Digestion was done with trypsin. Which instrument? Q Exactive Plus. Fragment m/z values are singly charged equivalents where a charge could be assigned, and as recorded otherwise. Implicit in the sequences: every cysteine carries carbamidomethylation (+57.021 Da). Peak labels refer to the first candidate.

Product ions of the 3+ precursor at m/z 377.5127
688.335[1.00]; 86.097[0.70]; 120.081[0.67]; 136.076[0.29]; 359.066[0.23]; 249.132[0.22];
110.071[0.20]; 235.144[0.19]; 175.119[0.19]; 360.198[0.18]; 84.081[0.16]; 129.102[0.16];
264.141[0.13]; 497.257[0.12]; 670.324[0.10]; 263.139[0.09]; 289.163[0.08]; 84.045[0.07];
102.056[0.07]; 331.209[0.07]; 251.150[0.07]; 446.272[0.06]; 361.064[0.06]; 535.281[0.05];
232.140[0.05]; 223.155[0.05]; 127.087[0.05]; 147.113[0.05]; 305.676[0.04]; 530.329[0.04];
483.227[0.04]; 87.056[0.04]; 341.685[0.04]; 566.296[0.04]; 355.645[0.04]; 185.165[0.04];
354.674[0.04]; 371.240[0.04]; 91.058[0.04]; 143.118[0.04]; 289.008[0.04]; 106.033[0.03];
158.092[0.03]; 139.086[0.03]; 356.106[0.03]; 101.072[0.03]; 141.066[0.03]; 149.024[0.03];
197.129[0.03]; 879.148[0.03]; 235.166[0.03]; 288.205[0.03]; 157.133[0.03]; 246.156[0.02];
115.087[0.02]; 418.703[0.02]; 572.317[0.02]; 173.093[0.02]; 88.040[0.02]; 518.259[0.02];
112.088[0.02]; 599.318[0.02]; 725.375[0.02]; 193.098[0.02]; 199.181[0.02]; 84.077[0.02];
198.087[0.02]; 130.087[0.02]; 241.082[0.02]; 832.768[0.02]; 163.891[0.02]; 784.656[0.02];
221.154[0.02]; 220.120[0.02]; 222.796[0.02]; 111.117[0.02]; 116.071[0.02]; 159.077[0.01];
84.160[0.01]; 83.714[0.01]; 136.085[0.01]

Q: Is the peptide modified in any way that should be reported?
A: No, none.

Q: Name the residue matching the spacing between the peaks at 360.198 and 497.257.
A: Observed 137.059, residue mass 137.059, matched to histidine (H).

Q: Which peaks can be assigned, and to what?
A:
ion	m/z
imm(L/I)	86.097
imm(F)	120.081
y5^2+	249.132
imm(H)	110.071
y1	175.119
y4	360.198
y5	497.257
y3	289.163
imm(E-H2O)	84.045
imm(E)	102.056
y2	232.140
y6^2+	305.676
y9-H2O^2+	483.227
y7-NH3^2+	354.674
y1-NH3	158.092
y8-H2O^2+	418.703
imm(D)	88.040
imm(R-NH3)	112.088
y7	725.375

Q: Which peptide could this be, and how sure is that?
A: FEEDIHAGGR 99%

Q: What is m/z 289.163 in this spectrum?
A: The annotation at m/z 289.163 is y3, which stands for the last 3 residues (GGR), charge 1+.

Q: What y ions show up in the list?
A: y1, y2, y3, y4, y5, y6 and y7.